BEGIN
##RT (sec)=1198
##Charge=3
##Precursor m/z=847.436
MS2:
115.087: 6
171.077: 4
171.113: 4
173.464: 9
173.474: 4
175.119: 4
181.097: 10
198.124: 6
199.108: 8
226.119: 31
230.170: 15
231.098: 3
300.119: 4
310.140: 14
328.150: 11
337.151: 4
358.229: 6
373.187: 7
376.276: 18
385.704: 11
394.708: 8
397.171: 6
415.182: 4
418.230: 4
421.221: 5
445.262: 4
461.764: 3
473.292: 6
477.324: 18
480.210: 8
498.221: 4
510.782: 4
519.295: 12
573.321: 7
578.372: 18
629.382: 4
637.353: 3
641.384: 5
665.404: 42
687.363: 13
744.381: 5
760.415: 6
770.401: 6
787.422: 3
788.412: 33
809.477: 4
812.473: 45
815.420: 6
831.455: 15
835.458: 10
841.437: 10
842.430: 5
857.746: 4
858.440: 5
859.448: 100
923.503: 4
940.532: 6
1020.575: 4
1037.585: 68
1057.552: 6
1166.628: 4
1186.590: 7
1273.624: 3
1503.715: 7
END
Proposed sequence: (tmt)-QSQNTAPTESTEPQFSTTK(tmt)
Assignment confidence: confident
Mods: a TMT 6/10/11-plex tag on the N-terminus and a TMT 6/10/11-plex tag on K19; Molecular formula: C102[13C]8H176N26[15N]2O40; Backbone bonds with an ion: 17 of 18; Taxon: Chaetomium thermophilum; Order not fixed by the main ion series: P7-T8
Ion assignments: 376.28 y1; 477.32 y2; 578.37 y3; 665.40 y4; 812.47 y5; 940.53 y6; 1037.59 y7; 519.30 y7 2+; 1166.63 y8; 841.44 y13 2+; 358.23 b1; 445.26 b2; 573.32 b3; 687.36 b4; 788.41 b5; 859.45 b6; 1057.55 b8; 1186.59 b9; 1273.62 b10; 1503.72 b12; 923.50 y6-NH3; 461.76 y6-H2O 2+; 510.78 y7-NH3 2+; 770.40 b5-H2O; 842.43 b6-NH3; 760.42 a5; 831.46 a6; 171.11 int PT-CO; 181.10 int PT-H2O; 198.12 int PQ-CO; 199.11 int PT; 226.12 int PQ; 231.10 int TE; 310.14 int PTE-H2O; 328.15 int PTE; 373.19 int PQF; 415.18 int PTES; 230.17 whole tag

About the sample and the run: Organism of origin: Thermochaetoides thermophila. Conditions of this sample: strain: CGMCC 3.17990; material: mycelium; medium: CCM medium; time: 3 days growth; temperature: 30, 50 and 55 °C mixed in one TMT set; fraction: 4. The digestion used trypsin. How were the spectra acquired? On Q Exactive Plus, using HCD.